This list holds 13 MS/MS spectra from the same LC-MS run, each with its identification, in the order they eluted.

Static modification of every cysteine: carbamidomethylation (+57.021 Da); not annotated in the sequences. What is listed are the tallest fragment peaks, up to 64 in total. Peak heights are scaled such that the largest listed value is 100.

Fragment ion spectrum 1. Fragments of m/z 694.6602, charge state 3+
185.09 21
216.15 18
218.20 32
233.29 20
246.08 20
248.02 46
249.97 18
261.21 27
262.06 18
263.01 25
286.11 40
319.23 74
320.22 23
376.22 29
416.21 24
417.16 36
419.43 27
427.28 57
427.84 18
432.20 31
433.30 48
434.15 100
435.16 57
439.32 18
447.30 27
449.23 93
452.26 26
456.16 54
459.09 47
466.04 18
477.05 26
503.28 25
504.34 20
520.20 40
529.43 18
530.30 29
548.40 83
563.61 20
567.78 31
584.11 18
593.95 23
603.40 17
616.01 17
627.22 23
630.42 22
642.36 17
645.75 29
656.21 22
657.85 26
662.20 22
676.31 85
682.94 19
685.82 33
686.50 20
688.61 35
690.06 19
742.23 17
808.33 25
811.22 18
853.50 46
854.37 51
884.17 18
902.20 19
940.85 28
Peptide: DSLSTHTSPSQSPNSVHGSR selected as M+1 (prob. 0.90)
Peak labels:
185.09 21 b2-18
216.15 18 none
218.20 32 none
233.29 20 none
246.08 20 none
248.02 46 none
249.97 18 none
261.21 27 none
262.06 18 none
263.01 25 none
286.11 40 none
319.23 74 y3
320.22 23 none
376.22 29 none
416.21 24 none
417.16 36 none
419.43 27 none
427.28 57 y8^2+
427.84 18 none
432.20 31 none
433.30 48 none
434.15 100 none
435.16 57 none
439.32 18 y4-17
447.30 27 none
449.23 93 none
452.26 26 none
456.16 54 y4
459.09 47 none
466.04 18 none
477.05 26 none
503.28 25 none
504.34 20 none
520.20 40 none
529.43 18 none
530.30 29 none
548.40 83 none
563.61 20 none
567.78 31 none
584.11 18 none
593.95 23 none
603.40 17 none
616.01 17 none
627.22 23 y12^2+ or y18^3+
630.42 22 none
642.36 17 y6
645.75 29 none
656.21 22 y19^3+
657.85 26 none
662.20 22 none
676.31 85 none
682.94 19 none
685.82 33 none
686.50 20 none
688.61 35 precursor-18^3+
690.06 19 none
742.23 17 b7
808.33 25 none
811.22 18 none
853.50 46 y8
854.37 51 none
884.17 18 none
902.20 19 none
940.85 28 none

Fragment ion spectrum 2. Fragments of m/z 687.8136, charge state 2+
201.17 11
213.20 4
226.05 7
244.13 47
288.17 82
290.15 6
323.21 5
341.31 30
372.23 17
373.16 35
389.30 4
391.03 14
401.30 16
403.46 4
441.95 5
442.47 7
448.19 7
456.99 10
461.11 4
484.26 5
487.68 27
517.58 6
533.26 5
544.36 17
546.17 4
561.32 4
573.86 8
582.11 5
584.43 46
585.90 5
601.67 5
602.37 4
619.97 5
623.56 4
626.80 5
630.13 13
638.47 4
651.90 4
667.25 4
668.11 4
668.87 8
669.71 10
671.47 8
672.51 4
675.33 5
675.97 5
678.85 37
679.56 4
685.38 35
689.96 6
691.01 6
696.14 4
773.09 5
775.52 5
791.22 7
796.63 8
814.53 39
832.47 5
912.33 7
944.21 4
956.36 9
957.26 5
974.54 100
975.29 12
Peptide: N[Deamidated]GDICETPDKPK (prob. 0.99)
Peak labels:
201.17 11 none
213.20 4 none
226.05 7 none
244.13 47 y2
288.17 82 b3
290.15 6 none
323.21 5 none
341.31 30 none
372.23 17 y3
373.16 35 a4
389.30 4 none
391.03 14 none
401.30 16 b4
403.46 4 none
441.95 5 none
442.47 7 none
448.19 7 none
456.99 10 none
461.11 4 none
484.26 5 none
487.68 27 y8^2+ or y4
517.58 6 none
533.26 5 a5
544.36 17 b5-17 or y9^2+
546.17 4 none
561.32 4 b5
573.86 8 none
582.11 5 none
584.43 46 y5
585.90 5 none
601.67 5 none
602.37 4 none
619.97 5 none
623.56 4 none
626.80 5 none
630.13 13 none
638.47 4 none
651.90 4 none
667.25 4 none
668.11 4 none
668.87 8 none
669.71 10 none
671.47 8 none
672.51 4 none
675.33 5 none
675.97 5 none
678.85 37 precursor-18^2+
679.56 4 none
685.38 35 y6
689.96 6 none
691.01 6 none
696.14 4 none
773.09 5 none
775.52 5 none
791.22 7 b7
796.63 8 y7-18
814.53 39 y7
832.47 5 none
912.33 7 none
944.21 4 none
956.36 9 none
957.26 5 none
974.54 100 y8
975.29 12 none

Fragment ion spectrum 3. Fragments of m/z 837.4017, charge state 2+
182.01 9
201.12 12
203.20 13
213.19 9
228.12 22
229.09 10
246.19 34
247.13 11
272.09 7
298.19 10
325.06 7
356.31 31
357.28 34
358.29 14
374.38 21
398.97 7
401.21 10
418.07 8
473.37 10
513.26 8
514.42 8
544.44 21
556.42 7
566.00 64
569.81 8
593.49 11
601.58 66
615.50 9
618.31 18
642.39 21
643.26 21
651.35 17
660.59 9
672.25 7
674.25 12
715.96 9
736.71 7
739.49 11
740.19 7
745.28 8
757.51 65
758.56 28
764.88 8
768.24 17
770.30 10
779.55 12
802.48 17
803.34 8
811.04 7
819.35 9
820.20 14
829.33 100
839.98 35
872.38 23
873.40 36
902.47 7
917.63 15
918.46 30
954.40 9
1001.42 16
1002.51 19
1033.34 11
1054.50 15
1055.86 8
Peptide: RDIQEN[Deamidated]DEEAVQVK (prob. 0.95)
Peak labels:
182.01 9 none
201.12 12 none
203.20 13 none
213.19 9 none
228.12 22 none
229.09 10 none
246.19 34 y2
247.13 11 none
272.09 7 b2
298.19 10 none
325.06 7 none
356.31 31 y3-18
357.28 34 a3
358.29 14 none
374.38 21 y3
398.97 7 none
401.21 10 none
418.07 8 none
473.37 10 y4
513.26 8 b4
514.42 8 none
544.44 21 y5
556.42 7 none
566.00 64 b9^2+
569.81 8 none
593.49 11 none
601.58 66 b10^2+
615.50 9 none
618.31 18 none
642.39 21 b5
643.26 21 none
651.35 17 none
660.59 9 none
672.25 7 none
674.25 12 none
715.96 9 none
736.71 7 none
739.49 11 b6-18
740.19 7 b6-17
745.28 8 none
757.51 65 b6
758.56 28 b6 13C
764.88 8 none
768.24 17 none
770.30 10 none
779.55 12 none
802.48 17 y7
803.34 8 y7 13C
811.04 7 none
819.35 9 none
820.20 14 none
829.33 100 precursor-17^2+
839.98 35 none
872.38 23 b7
873.40 36 none
902.47 7 none
917.63 15 y8
918.46 30 none
954.40 9 none
1001.42 16 b8
1002.51 19 none
1033.34 11 none
1054.50 15 none
1055.86 8 none

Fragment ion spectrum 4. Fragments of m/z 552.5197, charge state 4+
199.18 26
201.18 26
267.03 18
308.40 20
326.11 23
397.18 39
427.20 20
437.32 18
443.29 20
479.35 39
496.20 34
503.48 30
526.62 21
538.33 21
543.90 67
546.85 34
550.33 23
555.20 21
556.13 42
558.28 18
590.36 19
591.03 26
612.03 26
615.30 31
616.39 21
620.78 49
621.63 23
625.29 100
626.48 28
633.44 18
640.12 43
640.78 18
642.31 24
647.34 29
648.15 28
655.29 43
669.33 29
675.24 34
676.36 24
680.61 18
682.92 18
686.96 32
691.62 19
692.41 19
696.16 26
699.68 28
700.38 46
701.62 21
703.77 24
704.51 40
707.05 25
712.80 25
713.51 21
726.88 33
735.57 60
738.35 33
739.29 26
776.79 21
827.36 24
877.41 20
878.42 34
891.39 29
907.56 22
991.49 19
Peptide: STHAVELACRDPSQVEHLAS (prob. 0.99)
Peak labels:
199.18 26 b4^2+
201.18 26 none
267.03 18 none
308.40 20 none
326.11 23 b3
397.18 39 b4
427.20 20 y4
437.32 18 none
443.29 20 none
479.35 39 none
496.20 34 b5
503.48 30 none
526.62 21 none
538.33 21 none
543.90 67 none
546.85 34 none
550.33 23 none
555.20 21 none
556.13 42 y5
558.28 18 none
590.36 19 none
591.03 26 none
612.03 26 none
615.30 31 none
616.39 21 none
620.78 49 b11^2+
621.63 23 none
625.29 100 b6
626.48 28 b6 13C
633.44 18 none
640.12 43 b17^3+
640.78 18 none
642.31 24 none
647.34 29 none
648.15 28 none
655.29 43 y6
669.33 29 b12^2+
675.24 34 none
676.36 24 none
680.61 18 none
682.92 18 none
686.96 32 none
691.62 19 none
692.41 19 none
696.16 26 none
699.68 28 none
700.38 46 none
701.62 21 none
703.77 24 b13-18^2+
704.51 40 none
707.05 25 none
712.80 25 b13^2+
713.51 21 none
726.88 33 none
735.57 60 y13^2+
738.35 33 b7
739.29 26 none
776.79 21 b14^2+
827.36 24 none
877.41 20 none
878.42 34 none
891.39 29 b16^2+
907.56 22 none
991.49 19 none

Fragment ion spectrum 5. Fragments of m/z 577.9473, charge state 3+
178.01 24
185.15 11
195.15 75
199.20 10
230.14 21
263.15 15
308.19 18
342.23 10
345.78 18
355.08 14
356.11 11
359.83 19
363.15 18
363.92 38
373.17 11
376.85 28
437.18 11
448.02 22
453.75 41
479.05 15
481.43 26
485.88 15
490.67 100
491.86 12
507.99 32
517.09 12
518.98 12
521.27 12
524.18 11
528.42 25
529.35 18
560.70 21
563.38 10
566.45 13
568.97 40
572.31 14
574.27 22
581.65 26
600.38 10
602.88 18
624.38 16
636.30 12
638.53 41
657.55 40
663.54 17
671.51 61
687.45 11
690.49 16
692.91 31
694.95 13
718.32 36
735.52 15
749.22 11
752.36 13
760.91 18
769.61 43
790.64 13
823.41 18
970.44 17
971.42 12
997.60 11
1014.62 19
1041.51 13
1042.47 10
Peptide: GHLESGHPELFHQLM (prob. 0.99)
Peak labels:
178.01 24 none
185.15 11 none
195.15 75 b2
199.20 10 none
230.14 21 none
263.15 15 y2
308.19 18 b3
342.23 10 none
345.78 18 none
355.08 14 none
356.11 11 none
359.83 19 b7^2+
363.15 18 none
363.92 38 none
373.17 11 none
376.85 28 none
437.18 11 b4
448.02 22 none
453.75 41 none
479.05 15 none
481.43 26 none
485.88 15 none
490.67 100 b13^3+
491.86 12 none
507.99 32 y8^2+
517.09 12 none
518.98 12 none
521.27 12 none
524.18 11 b5
528.42 25 y4
529.35 18 none
560.70 21 none
563.38 10 b6-18
566.45 13 none
568.97 40 none
572.31 14 precursor-18^3+
574.27 22 none
581.65 26 none
600.38 10 none
602.88 18 b11^2+
624.38 16 none
636.30 12 none
638.53 41 none
657.55 40 y5-18
663.54 17 none
671.51 61 b12^2+
687.45 11 none
690.49 16 none
692.91 31 none
694.95 13 none
718.32 36 b7
735.52 15 b13^2+
749.22 11 none
752.36 13 none
760.91 18 none
769.61 43 y13^2+
790.64 13 none
823.41 18 none
970.44 17 none
971.42 12 none
997.60 11 none
1014.62 19 y8
1041.51 13 none
1042.47 10 none

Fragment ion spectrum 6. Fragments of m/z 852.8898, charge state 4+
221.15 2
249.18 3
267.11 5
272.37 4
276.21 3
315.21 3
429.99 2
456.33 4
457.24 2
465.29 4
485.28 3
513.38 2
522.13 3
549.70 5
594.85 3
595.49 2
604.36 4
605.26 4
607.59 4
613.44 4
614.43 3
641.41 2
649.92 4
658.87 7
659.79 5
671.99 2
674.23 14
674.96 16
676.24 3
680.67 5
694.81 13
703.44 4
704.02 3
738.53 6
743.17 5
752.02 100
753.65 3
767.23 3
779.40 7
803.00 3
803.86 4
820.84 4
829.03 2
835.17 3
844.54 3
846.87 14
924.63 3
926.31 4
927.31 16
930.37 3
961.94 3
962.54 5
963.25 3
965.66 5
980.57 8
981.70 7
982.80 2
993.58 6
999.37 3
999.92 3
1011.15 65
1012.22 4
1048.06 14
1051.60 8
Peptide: EHYLRDDIGCGAPACSACGGAHAGPALELQPR selected as M+2 (prob. 0.90); alternatively EHYLRDDIGCGAPACSACGGAHAGPALELQ[Deamidated]PR selected as M+1 (prob. 0.10)
Either deamidation, or the instrument picked a heavier isotope.
Peak labels under the best match:
221.15 2 none
249.18 3 none
267.11 5 b2
272.37 4 none
276.21 3 none
315.21 3 none
429.99 2 none
456.33 4 none
457.24 2 none
465.29 4 none
485.28 3 none
513.38 2 y4
522.13 3 none
549.70 5 none
594.85 3 none
595.49 2 none
604.36 4 none
605.26 4 none
607.59 4 none
613.44 4 none
614.43 3 none
641.41 2 none
649.92 4 none
658.87 7 none
659.79 5 none
671.99 2 none
674.23 14 y20^3+
674.96 16 none
676.24 3 none
680.67 5 none
694.81 13 none
703.44 4 none
704.02 3 none
738.53 6 none
743.17 5 none
752.02 100 none
753.65 3 none
767.23 3 none
779.40 7 none
803.00 3 y16^2+
803.86 4 none
820.84 4 none
829.03 2 none
835.17 3 none
844.54 3 none
846.87 14 y17^2+
924.63 3 none
926.31 4 none
927.31 16 none
930.37 3 none
961.94 3 y19^2+
962.54 5 none
963.25 3 none
965.66 5 none
980.57 8 y9
981.70 7 none
982.80 2 none
993.58 6 none
999.37 3 none
999.92 3 none
1011.15 65 none
1012.22 4 none
1048.06 14 none
1051.60 8 y10

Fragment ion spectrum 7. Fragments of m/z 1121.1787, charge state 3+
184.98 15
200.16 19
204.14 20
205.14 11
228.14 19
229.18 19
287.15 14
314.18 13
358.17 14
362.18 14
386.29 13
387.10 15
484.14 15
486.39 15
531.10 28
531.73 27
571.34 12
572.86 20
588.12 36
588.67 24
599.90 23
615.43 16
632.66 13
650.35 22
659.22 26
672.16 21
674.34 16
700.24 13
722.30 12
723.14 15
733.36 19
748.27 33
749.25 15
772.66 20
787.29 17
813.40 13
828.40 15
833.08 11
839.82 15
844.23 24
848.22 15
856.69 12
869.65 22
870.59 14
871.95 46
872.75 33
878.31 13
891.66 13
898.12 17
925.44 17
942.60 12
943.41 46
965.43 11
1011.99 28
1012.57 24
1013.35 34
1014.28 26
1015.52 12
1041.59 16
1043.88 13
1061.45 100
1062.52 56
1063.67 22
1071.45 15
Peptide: VEEGAEGDGVASNTQVQASALSPTPSECPESQK selected as M+2 (prob. 0.85); alternatively anything else (prob. 0.15)
Peak labels:
184.98 15 none
200.16 19 none
204.14 20 none
205.14 11 none
228.14 19 none
229.18 19 none
287.15 14 none
314.18 13 none
358.17 14 b3
362.18 14 y3
386.29 13 none
387.10 15 none
484.14 15 none
486.39 15 none
531.10 28 none
531.73 27 none
571.34 12 none
572.86 20 none
588.12 36 y5
588.67 24 none
599.90 23 none
615.43 16 none
632.66 13 none
650.35 22 none
659.22 26 none
672.16 21 b7
674.34 16 none
700.24 13 none
722.30 12 none
723.14 15 none
733.36 19 none
748.27 33 y6
749.25 15 y6 13C
772.66 20 none
787.29 17 b8
813.40 13 none
828.40 15 none
833.08 11 none
839.82 15 none
844.23 24 b9
848.22 15 none
856.69 12 none
869.65 22 none
870.59 14 none
871.95 46 b18^2+
872.75 33 none
878.31 13 none
891.66 13 none
898.12 17 none
925.44 17 none
942.60 12 none
943.41 46 b10
965.43 11 none
1011.99 28 none
1012.57 24 none
1013.35 34 none
1014.28 26 none
1015.52 12 none
1041.59 16 none
1043.88 13 none
1061.45 100 y9
1062.52 56 y9 13C
1063.67 22 none
1071.45 15 none

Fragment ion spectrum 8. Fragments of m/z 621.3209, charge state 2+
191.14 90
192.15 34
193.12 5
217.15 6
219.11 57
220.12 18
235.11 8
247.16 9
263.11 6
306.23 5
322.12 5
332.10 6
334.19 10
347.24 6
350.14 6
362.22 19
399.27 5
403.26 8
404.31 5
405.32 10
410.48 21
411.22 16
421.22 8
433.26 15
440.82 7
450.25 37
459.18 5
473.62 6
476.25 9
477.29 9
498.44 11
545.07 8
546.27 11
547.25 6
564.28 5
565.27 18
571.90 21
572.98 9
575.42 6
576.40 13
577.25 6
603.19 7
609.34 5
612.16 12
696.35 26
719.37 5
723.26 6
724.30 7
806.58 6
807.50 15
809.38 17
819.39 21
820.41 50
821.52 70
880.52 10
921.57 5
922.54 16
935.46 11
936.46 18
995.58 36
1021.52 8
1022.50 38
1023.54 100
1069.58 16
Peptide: VFDAIMN[Deamidated]FRK (prob. 0.98)
Peak labels:
191.14 90 none
192.15 34 none
193.12 5 none
217.15 6 none
219.11 57 a2
220.12 18 none
235.11 8 none
247.16 9 b2
263.11 6 none
306.23 5 none
322.12 5 none
332.10 6 none
334.19 10 a3
347.24 6 none
350.14 6 none
362.22 19 b3
399.27 5 none
403.26 8 none
404.31 5 none
405.32 10 y6^2+ or a4
410.48 21 none
411.22 16 none
421.22 8 none
433.26 15 b4
440.82 7 y7^2+
450.25 37 y3
459.18 5 none
473.62 6 none
476.25 9 none
477.29 9 none
498.44 11 y8^2+
545.07 8 none
546.27 11 b5
547.25 6 none
564.28 5 none
565.27 18 y4
571.90 21 y9^2+
572.98 9 none
575.42 6 none
576.40 13 none
577.25 6 none
603.19 7 none
609.34 5 none
612.16 12 precursor-18^2+
696.35 26 y5
719.37 5 none
723.26 6 none
724.30 7 none
806.58 6 none
807.50 15 none
809.38 17 y6
819.39 21 none
820.41 50 none
821.52 70 none
880.52 10 y7
921.57 5 b8-18
922.54 16 b8-17
935.46 11 none
936.46 18 none
995.58 36 y8
1021.52 8 none
1022.50 38 none
1023.54 100 none
1069.58 16 none

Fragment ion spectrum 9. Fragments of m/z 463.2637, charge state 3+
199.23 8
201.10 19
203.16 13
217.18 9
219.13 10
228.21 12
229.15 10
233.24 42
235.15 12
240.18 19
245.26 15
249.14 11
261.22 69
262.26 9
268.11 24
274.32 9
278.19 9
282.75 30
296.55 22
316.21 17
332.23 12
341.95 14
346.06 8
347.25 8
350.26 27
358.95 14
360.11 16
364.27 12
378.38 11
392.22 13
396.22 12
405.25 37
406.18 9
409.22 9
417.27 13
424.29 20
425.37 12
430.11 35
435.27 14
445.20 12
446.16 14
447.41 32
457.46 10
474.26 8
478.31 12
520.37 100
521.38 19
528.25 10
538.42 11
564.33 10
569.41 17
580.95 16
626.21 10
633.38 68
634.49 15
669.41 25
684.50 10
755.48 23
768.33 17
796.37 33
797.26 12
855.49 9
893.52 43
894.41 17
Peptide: VKPGLPYLDMVR (prob. 0.99)
Peak labels:
199.23 8 none
201.10 19 none
203.16 13 none
217.18 9 none
219.13 10 none
228.21 12 b2
229.15 10 none
233.24 42 none
235.15 12 none
240.18 19 none
245.26 15 none
249.14 11 none
261.22 69 none
262.26 9 none
268.11 24 none
274.32 9 y2
278.19 9 none
282.75 30 none
296.55 22 none
316.21 17 none
332.23 12 none
341.95 14 none
346.06 8 none
347.25 8 none
350.26 27 none
358.95 14 none
360.11 16 none
364.27 12 b4-18
378.38 11 b7^2+
392.22 13 none
396.22 12 none
405.25 37 y3
406.18 9 y3 13C
409.22 9 none
417.27 13 none
424.29 20 none
425.37 12 none
430.11 35 none
435.27 14 b8^2+
445.20 12 none
446.16 14 none
447.41 32 y7^2+
457.46 10 precursor-18^3+
474.26 8 none
478.31 12 b5-17
520.37 100 y4
521.38 19 y4 13C
528.25 10 none
538.42 11 none
564.33 10 none
569.41 17 none
580.95 16 y10^2+
626.21 10 none
633.38 68 y5
634.49 15 y5 13C
669.41 25 none
684.50 10 none
755.48 23 b7
768.33 17 none
796.37 33 y6
797.26 12 y6 13C
855.49 9 none
893.52 43 y7
894.41 17 y7 13C

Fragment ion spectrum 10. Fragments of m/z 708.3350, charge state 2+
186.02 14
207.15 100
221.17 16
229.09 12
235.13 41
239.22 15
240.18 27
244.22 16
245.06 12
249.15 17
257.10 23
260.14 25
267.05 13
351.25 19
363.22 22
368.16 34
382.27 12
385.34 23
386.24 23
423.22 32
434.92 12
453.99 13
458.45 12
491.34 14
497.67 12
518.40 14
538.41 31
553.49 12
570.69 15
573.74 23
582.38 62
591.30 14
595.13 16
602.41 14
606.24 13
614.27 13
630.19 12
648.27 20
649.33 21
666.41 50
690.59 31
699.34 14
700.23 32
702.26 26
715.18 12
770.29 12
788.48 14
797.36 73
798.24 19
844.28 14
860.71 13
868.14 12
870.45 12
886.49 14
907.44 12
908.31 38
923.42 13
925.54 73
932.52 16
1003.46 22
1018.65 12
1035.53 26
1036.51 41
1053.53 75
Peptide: SFQQQMQN[Deamidated]YLK (prob. 0.98)
Peak labels:
186.02 14 none
207.15 100 a2
221.17 16 none
229.09 12 none
235.13 41 b2
239.22 15 none
240.18 27 none
244.22 16 none
245.06 12 none
249.15 17 none
257.10 23 none
260.14 25 y2
267.05 13 none
351.25 19 none
363.22 22 b3
368.16 34 none
382.27 12 none
385.34 23 none
386.24 23 none
423.22 32 y3
434.92 12 none
453.99 13 none
458.45 12 none
491.34 14 b4
497.67 12 none
518.40 14 none
538.41 31 y4
553.49 12 none
570.69 15 none
573.74 23 none
582.38 62 none
591.30 14 y9^2+ or a5
595.13 16 none
602.41 14 none
606.24 13 none
614.27 13 none
630.19 12 none
648.27 20 none
649.33 21 y5-17
666.41 50 y5
690.59 31 none
699.34 14 precursor-18^2+
700.23 32 precursor-17^2+
702.26 26 none
715.18 12 none
770.29 12 none
788.48 14 none
797.36 73 y6
798.24 19 y6 13C
844.28 14 none
860.71 13 none
868.14 12 none
870.45 12 none
886.49 14 none
907.44 12 none
908.31 38 none
923.42 13 none
925.54 73 y7
932.52 16 none
1003.46 22 none
1018.65 12 none
1035.53 26 none
1036.51 41 none
1053.53 75 y8

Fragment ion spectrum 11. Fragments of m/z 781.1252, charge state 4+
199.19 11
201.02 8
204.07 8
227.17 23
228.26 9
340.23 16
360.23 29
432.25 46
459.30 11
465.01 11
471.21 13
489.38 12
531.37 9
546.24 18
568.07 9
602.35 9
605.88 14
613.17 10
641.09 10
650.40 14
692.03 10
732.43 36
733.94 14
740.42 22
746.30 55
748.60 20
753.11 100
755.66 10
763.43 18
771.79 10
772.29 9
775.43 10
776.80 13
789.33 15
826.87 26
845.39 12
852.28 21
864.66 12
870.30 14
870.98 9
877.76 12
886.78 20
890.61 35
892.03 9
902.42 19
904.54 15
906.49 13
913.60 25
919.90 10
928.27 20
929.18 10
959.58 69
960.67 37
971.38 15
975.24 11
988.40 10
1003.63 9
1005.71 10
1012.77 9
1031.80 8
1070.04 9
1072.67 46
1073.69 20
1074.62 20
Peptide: IPEIN[Deamidated]SSDMSAHVTSPSGHVTEAEIVPMGK (prob. 0.90)
Peak labels:
199.19 11 none
201.02 8 none
204.07 8 y2
227.17 23 none
228.26 9 none
340.23 16 b3
360.23 29 none
432.25 46 y4
459.30 11 none
465.01 11 none
471.21 13 none
489.38 12 none
531.37 9 y5
546.24 18 none
568.07 9 none
602.35 9 none
605.88 14 none
613.17 10 none
641.09 10 none
650.40 14 none
692.03 10 b13^2+
732.43 36 none
733.94 14 none
740.42 22 none
746.30 55 none
748.60 20 none
753.11 100 none
755.66 10 none
763.43 18 none
771.79 10 none
772.29 9 none
775.43 10 none
776.80 13 none
789.33 15 none
826.87 26 none
845.39 12 none
852.28 21 none
864.66 12 none
870.30 14 none
870.98 9 none
877.76 12 none
886.78 20 none
890.61 35 y26^3+
892.03 9 none
902.42 19 none
904.54 15 none
906.49 13 b18^2+
913.60 25 none
919.90 10 y18^2+
928.27 20 none
929.18 10 none
959.58 69 none
960.67 37 none
971.38 15 y28^3+ or b9-17
975.24 11 b19^2+
988.40 10 b9 or y19^2+
1003.63 9 none
1005.71 10 none
1012.77 9 none
1031.80 8 none
1070.04 9 none
1072.67 46 none
1073.69 20 none
1074.62 20 y10

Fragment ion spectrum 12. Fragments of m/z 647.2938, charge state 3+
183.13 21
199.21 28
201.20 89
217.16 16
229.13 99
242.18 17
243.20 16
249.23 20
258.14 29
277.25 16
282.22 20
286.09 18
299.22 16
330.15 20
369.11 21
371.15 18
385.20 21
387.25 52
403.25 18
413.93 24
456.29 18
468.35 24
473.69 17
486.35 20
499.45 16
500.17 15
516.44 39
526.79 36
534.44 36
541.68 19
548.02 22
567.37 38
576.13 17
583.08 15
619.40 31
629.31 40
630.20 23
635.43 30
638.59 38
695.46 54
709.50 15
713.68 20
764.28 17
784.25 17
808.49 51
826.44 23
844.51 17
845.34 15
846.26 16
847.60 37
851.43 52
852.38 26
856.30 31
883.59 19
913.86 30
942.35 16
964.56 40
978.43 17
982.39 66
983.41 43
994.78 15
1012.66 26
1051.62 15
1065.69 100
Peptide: LLCELQSIMSEDEDEK selected as M+1 (prob. 0.99)
Peak labels:
183.13 21 none
199.21 28 a2
201.20 89 none
217.16 16 none
229.13 99 none
242.18 17 none
243.20 16 none
249.23 20 none
258.14 29 y2-18
277.25 16 none
282.22 20 none
286.09 18 none
299.22 16 none
330.15 20 none
369.11 21 none
371.15 18 none
385.20 21 none
387.25 52 b3
403.25 18 none
413.93 24 none
456.29 18 none
468.35 24 none
473.69 17 none
486.35 20 none
499.45 16 none
500.17 15 none
516.44 39 b4
526.79 36 none
534.44 36 none
541.68 19 none
548.02 22 none
567.37 38 none
576.13 17 none
583.08 15 none
619.40 31 none
629.31 40 b5
630.20 23 none
635.43 30 y5
638.59 38 none
695.46 54 none
709.50 15 none
713.68 20 none
764.28 17 y6
784.25 17 none
808.49 51 none
826.44 23 b7-18
844.51 17 b7
845.34 15 none
846.26 16 none
847.60 37 none
851.43 52 y7
852.38 26 y7 13C
856.30 31 none
883.59 19 none
913.86 30 y15^2+
942.35 16 none
964.56 40 none
978.43 17 none
982.39 66 y8
983.41 43 y8 13C
994.78 15 none
1012.66 26 none
1051.62 15 none
1065.69 100 none

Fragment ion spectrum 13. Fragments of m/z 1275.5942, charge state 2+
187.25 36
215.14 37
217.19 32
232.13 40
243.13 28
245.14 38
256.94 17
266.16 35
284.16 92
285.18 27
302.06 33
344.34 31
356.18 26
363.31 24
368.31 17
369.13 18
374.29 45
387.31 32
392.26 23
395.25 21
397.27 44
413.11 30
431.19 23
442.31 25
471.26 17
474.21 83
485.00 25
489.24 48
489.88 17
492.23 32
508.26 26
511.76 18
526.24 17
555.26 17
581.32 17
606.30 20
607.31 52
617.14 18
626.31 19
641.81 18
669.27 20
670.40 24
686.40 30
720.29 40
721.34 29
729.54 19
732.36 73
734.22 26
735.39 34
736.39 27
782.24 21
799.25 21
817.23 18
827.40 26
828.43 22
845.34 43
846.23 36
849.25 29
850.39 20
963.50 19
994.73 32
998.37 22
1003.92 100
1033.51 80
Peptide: LSTLEPFEDQDLPTNELDESEK selected as M+1 (prob. 0.90)
Peak labels:
187.25 36 none
215.14 37 none
217.19 32 none
232.13 40 none
243.13 28 none
245.14 38 none
256.94 17 none
266.16 35 none
284.16 92 b3-18
285.18 27 none
302.06 33 b3
344.34 31 none
356.18 26 none
363.31 24 y3
368.31 17 none
369.13 18 none
374.29 45 none
387.31 32 none
392.26 23 none
395.25 21 none
397.27 44 b4-18
413.11 30 none
431.19 23 none
442.31 25 none
471.26 17 none
474.21 83 none
485.00 25 none
489.24 48 none
489.88 17 none
492.23 32 y4
508.26 26 none
511.76 18 none
526.24 17 b5-18
555.26 17 none
581.32 17 none
606.30 20 none
607.31 52 y5
617.14 18 none
626.31 19 none
641.81 18 none
669.27 20 none
670.40 24 none
686.40 30 none
720.29 40 y6
721.34 29 none
729.54 19 none
732.36 73 none
734.22 26 none
735.39 34 none
736.39 27 none
782.24 21 none
799.25 21 none
817.23 18 none
827.40 26 none
828.43 22 none
845.34 43 none
846.23 36 none
849.25 29 y7
850.39 20 y7 13C
963.50 19 y8
994.73 32 none
998.37 22 none
1003.92 100 none
1033.51 80 none

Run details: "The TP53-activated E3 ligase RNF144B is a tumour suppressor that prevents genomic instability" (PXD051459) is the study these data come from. The sample comes from Mus musculus. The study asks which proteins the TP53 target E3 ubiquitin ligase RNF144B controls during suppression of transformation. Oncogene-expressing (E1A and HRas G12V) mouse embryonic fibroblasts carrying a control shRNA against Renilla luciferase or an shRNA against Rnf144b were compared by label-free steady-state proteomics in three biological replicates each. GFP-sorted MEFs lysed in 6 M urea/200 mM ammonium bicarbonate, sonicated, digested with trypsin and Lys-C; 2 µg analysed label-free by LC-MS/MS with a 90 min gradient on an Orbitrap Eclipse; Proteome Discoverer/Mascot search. Digested with trypsin. Acquisition: HCD on Orbitrap Eclipse. Fragment tolerance: 0.5 m/z.